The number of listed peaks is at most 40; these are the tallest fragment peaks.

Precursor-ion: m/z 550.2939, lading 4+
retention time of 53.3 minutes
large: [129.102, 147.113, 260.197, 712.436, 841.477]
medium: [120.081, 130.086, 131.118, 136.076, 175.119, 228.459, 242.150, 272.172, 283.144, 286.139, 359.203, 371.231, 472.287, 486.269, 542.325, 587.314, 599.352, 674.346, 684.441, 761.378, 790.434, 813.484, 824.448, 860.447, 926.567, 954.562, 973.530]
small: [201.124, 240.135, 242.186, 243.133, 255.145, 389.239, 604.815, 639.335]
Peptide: QKELQYLQGHLVSSDLSPR
Confidence in the match: confident
Close rivals: none
Modified residues: none
Cleavages seen: 9 of 18
Taxon: Homo sapiens
Neutral mass: 2197.146 Da
Peak assignments:
175.119: y1
272.172: y2
359.203: y3
472.287: y4
587.314: y5
674.346: y6
761.378: y7
860.447: y8
973.530: y9
255.145: y2-17
639.335: y12-18(2+)
240.135: b2-17
120.081: b2-18(2+)
371.231: internal-KEL
136.076: imm Y

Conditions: The sample was obtained from Homo sapiens. Recorded for this sample: strain: HEK-293T; material: nuclear extract; extract: mNeonGreen-Trap immunoprecipitation. Peptides were generated by digestion with trypsin. Tandem mass spectra were obtained on Orbitrap Exploris 480 by means of HCD fragmentation.